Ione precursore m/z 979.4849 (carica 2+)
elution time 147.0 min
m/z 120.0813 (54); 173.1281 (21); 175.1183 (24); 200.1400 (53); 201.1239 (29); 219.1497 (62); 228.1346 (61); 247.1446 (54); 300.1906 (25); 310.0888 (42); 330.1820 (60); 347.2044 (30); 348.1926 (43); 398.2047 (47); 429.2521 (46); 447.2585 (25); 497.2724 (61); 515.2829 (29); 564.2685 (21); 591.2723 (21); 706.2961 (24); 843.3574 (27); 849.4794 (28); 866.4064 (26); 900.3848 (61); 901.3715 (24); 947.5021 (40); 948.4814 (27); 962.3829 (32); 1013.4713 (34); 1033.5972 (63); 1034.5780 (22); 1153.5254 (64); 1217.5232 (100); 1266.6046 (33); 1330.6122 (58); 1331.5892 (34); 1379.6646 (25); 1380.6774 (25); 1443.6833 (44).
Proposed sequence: NISTVLLGM[+15.9949]LGHDEDATR, 0.99
Modified residues: oxidation on M9
Elemental formula: C81H136N24O30S
Calculated monoisotopic mass: 1956.9575 Da
Precursor mass error: -1.1 ppm
Organism: Gallus gallus
Observed mass: 1956.955 Da
Order not fixed by the main ion series: N1-I2, S3-V5, G8-M9, E14-D15, A16-T17
Fragment ions:
m/z 120.0813 (54) "?"; 173.1281 (21) "int. IS-28"; 175.1183 (24) "y1"; 200.1400 (53) "a2"; 201.1239 (29) "int. IS"; 219.1497 (62) "?"; 228.1346 (61) "b2"; 247.1446 (54) "?"; 300.1906 (25) "?"; 310.0888 (42) "?"; 330.1820 (60) "y3-17"; 347.2044 (30) "y3"; 348.1926 (43) "?"; 398.2047 (47) "b4-18"; 429.2521 (46) "?"; 447.2585 (25) "?"; 497.2724 (61) "b5-18"; 515.2829 (29) "b5"; 564.2685 (21) "?"; 591.2723 (21) "y5"; 706.2961 (24) "y6"; 843.3574 (27) "y7"; 849.4794 (28) "?"; 866.4064 (26) "?"; 900.3848 (61) "y8"; 901.3715 (24) "?"; 947.5021 (40) "?"; 948.4814 (27) "?"; 962.3829 (32) "?"; 1013.4713 (34) "y9"; 1033.5972 (63) "?"; 1034.5780 (22) "?"; 1153.5254 (64) "y11-64"; 1217.5232 (100) "y11"; 1266.6046 (33) "y12-64"; 1330.6122 (58) "y12"; 1331.5892 (34) "?"; 1379.6646 (25) "?"; 1380.6774 (25) "?"; 1443.6833 (44) "y13".

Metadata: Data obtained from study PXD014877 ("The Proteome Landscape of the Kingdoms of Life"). Protein digestion was performed with trypsin. The spectra come from Q Exactive, and fragmentation was by HCD.